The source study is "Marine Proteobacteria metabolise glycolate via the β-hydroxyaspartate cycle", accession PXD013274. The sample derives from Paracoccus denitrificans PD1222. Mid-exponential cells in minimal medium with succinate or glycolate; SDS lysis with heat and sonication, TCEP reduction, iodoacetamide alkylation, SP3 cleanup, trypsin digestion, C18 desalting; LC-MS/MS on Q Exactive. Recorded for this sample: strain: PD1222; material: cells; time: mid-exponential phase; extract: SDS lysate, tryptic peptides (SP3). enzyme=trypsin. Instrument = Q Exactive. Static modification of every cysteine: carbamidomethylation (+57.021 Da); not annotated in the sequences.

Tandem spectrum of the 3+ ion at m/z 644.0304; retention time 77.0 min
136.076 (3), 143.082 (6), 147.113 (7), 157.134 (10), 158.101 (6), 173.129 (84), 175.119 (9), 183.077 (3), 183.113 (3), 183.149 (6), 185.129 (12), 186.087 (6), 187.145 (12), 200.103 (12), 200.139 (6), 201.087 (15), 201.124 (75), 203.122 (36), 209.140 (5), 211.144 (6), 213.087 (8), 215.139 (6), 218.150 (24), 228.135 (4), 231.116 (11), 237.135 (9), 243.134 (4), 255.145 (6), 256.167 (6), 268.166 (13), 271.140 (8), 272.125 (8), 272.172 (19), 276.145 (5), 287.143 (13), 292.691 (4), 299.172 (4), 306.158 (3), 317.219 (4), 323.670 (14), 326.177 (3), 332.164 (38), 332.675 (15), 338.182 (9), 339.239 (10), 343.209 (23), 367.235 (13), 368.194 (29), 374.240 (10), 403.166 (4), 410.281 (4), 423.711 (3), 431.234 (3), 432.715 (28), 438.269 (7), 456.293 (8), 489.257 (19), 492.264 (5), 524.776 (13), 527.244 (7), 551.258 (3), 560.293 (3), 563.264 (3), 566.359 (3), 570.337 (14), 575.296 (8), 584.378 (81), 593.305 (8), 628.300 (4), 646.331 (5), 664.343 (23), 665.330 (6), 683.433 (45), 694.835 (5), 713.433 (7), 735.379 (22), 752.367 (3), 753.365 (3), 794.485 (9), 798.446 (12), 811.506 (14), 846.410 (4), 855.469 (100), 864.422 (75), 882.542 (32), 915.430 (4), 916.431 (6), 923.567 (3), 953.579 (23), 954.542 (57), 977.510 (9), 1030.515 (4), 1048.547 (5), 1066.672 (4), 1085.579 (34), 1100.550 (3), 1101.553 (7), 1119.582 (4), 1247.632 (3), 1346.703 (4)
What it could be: {"HVTPGTAAELAAQVPLGVAK": 0.99}
Formula: C86H144N24O26; Calculated monoisotopic mass: 1929.0684 Da; Cleavages seen: 15 of 19; Protein: N-(5'-phosphoribosyl)anthranilate isomerase (trpF, A1B8L1); Position in protein: 38-57; Order taken from the database: H1-V2, P4-T6, P15-L16
Annotated peaks:
- AA internal, 143.08
- y1, 147.11
- LA-CO internal, 157.13
- AE-H2O internal, 183.08
- PL-CO internal, 183.15
- LA internal, 185.13
- AQ internal, 200.10
- y2-H2O, 200.14
- AE internal, 201.09
- y2-NH3, 201.12
- a2, 209.14
- PL internal, 211.14
- EL-CO internal, 215.14
- y2, 218.15
- QV internal, 228.14
- b2, 237.14
- EL internal, 243.13
- LAA internal, 256.17
- PLG internal, 268.17
- AAQ internal, 271.14
- AAE internal, 272.13
- y6^2+, 292.69
- AQV internal, 299.17
- y3, 317.22
- b7-H2O^2+, 323.67
- b7^2+, 332.68
- b3, 338.18
- VPLG internal, 367.24
- b8^2+, 368.19
- y4, 374.24
- b9-H2O^2+, 423.71
- b9^2+, 432.72
- QVPL internal, 438.27
- b10^2+, 489.26
- b11^2+, 524.78
- PGTAAE internal, 527.24
- b12^2+, 560.29
- b6-H2O, 575.30
- y6, 584.38
- b6, 593.31
- b7-H2O, 646.33
- b7, 664.34
- b8, 735.38
- y8-NH3, 794.49
- y8, 811.51
- b9-H2O, 846.41
- b9, 864.42
- y9, 882.54
- y10, 953.58
- b10, 977.51
- b11, 1048.55
- y11, 1066.67
- b12, 1119.58
- b13, 1247.63
- b14, 1346.70
Another precursor seems to contribute: SIMVGDLNIAPR, 2+, precursor 643.35. Ions: y1 175.12, y2 272.17, b3 332.16, y3 343.21, b4 431.23, y4 456.29, y5 570.34, y7 798.45, y8 855.47, y9 954.54, y10 1085.58